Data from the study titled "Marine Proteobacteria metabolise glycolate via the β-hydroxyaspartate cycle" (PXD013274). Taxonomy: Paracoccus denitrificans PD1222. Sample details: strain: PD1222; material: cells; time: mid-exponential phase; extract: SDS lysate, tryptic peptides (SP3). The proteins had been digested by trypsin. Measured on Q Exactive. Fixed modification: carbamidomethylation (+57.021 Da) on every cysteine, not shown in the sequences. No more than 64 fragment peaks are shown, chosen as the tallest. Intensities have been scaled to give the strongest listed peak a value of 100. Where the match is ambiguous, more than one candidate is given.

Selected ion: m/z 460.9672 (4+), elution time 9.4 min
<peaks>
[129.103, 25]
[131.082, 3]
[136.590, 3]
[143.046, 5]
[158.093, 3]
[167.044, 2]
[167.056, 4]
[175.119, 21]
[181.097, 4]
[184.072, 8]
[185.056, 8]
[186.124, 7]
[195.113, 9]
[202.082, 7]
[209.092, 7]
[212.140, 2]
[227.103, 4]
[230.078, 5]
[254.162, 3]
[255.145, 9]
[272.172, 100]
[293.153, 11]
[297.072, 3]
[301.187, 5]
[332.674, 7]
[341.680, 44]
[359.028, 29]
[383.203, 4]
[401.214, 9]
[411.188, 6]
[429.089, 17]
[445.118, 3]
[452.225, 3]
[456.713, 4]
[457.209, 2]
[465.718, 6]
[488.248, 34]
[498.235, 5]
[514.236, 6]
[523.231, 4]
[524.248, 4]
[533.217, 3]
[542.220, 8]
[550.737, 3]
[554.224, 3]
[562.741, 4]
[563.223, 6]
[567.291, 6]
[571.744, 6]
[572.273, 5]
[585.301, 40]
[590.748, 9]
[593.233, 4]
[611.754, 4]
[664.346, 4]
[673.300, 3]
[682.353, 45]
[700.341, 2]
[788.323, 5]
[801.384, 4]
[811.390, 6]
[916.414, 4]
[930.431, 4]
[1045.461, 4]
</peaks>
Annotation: y1+ +R = 175.119; y2+ +P = 272.172; y2++ = 136.590; y3+ +E = 401.214; y4+ +S = 488.248; y5+ +P = 585.301; y5++ = 293.153; y6+ +P = 682.353; y6++ = 341.680; y7+ +E = 811.390; b2+ +ND = 230.078; y1-NH3+ = 158.093; y2-H2O+ = 254.162; y2-NH3+ = 255.145; y3-H2O+ = 383.203; y5-H2O+ = 567.291; y6-H2O+ = 664.346; y6-H2O++ = 332.674; b10-NH3++ = 571.744; a2+ = 202.082; precursor-NH3++++ = 456.713; internal GK = 186.124; internal PP = 195.113; internal EP-H2O = 209.092; internal EP = 227.103; internal EPPS = 411.188
Best candidate: NDTDRNEGKEPPSEPR (confidence 0.99)
Chemical formula: C73H117N25O31 | Theoretical neutral mass: 1839.8347 Da | Intensity explained: 64% | Bond coverage: 8 of 15 | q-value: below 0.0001 | Neutral mass: 1839.840 Da | Residues whose order the peaks leave open: N1-D2, T3-K9